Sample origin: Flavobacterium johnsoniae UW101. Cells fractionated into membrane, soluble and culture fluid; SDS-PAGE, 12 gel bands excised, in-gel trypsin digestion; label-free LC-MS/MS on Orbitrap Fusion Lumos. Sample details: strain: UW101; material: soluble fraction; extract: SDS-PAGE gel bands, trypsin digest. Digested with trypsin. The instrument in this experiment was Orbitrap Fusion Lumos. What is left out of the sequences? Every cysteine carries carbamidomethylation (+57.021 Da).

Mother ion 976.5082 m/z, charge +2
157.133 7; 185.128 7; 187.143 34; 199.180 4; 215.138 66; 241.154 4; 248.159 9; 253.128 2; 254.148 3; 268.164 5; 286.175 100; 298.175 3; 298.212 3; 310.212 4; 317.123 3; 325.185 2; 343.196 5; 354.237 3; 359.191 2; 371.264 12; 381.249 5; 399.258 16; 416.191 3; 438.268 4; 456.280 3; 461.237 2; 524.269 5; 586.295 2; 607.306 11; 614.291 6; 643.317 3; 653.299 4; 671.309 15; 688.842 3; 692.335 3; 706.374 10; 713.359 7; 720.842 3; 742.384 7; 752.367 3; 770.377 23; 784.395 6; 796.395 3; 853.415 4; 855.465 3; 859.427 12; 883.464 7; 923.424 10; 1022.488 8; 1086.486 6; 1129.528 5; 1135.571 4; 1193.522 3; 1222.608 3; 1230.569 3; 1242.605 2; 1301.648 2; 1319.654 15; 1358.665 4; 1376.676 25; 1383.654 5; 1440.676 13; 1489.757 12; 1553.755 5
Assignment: TLAIIGPSLYH[+15.9949]VM[+15.9949]FETK
Match confidence: 0.90
Modifications: oxidation on H11 and oxidation on M13
Calculated mass: 1951.0125 Da
Cleavages seen: 11 of 16
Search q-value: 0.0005
Protein: Iron-containing alcohol dehydrogenase (Fjoh_0760, A5FLW9)
Observed mass: 1951.002 Da
Residues the ladder does not order: T1-L2, P7-L9, F14-E15, T16-K17
Assigned peaks: 157.133 [internal LA-CO] | 185.128 [internal LA] | 187.143 [a(2)] | 215.138 [b(2)] | 248.159 [y(2)] | 253.128 [internal H[+15.9949]V] | 268.164 [b(3)-H2O] | 286.175 [b(3)] | 298.175 [internal PSL] | 298.212 [internal LAI] | 317.123 [internal YH[+15.9949]] | 359.191 [y(3)-H2O] | 371.264 [a(4)] | 381.249 [b(4)-H2O] | 399.258 [b(4)] | 416.191 [internal YH[+15.9949]V] | 461.237 [internal PSLY] | 524.269 [y(4)] | 607.306 [y(5)-CH4SO] | 614.291 [internal PSLYH[+15.9949]] | 653.299 [y(5)-H2O] | 671.309 [y(5)] | 688.842 [y(12)-CH4SO++] | 692.335 [y(11)++] | 706.374 [y(6)-CH4SO] | 713.359 [internal PSLYH[+15.9949]V] | 720.842 [y(12)++] | 752.367 [y(6)-H2O] | 770.377 [y(6)] | 859.427 [y(7)-CH4SO] | 923.424 [y(7)] | 1022.488 [y(8)-CH4SO] | 1086.486 [y(8)] | 1135.571 [y(9)-CH4SO] | 1222.608 [y(10)-CH4SO] | 1319.654 [y(11)-CH4SO] | 1376.676 [y(12)-CH4SO] | 1383.654 [y(11)] | 1440.676 [y(12)] | 1489.757 [y(13)-CH4SO] | 1553.755 [y(13)]